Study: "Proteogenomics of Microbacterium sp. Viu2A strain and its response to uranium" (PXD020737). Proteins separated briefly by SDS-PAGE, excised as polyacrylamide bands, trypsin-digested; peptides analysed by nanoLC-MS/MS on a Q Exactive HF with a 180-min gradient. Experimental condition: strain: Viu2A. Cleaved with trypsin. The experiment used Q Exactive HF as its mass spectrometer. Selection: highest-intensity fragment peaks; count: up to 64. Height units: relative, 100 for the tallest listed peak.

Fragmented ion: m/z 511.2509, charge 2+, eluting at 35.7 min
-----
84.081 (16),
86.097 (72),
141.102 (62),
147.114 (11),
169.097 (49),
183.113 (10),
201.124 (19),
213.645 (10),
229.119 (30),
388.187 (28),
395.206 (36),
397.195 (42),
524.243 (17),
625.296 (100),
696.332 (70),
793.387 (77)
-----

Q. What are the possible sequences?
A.
#1 LDPATEYGR, 99%

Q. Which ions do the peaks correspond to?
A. 395.206 (y3+) | 524.243 (y4+) | 625.296 (y5+) | 696.332 (y6+) | 793.387 (y7+) | 397.195 (y7++) | 229.119 (b2+) | 388.187 (y7-H2O++) | 201.124 (a2+) | 141.102 (int PA-CO) | 169.097 (int PA) | 86.097 (imm(L/I))

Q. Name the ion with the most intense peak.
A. Ion: y5+. m/z: 625.296. Corresponds to the last 5 residues (TEYGR), charge 1+.

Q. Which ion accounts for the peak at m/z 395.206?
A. That's y3+ at m/z 395.206, in other words the last 3 residues (YGR), charge 1+.

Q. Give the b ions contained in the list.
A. b2.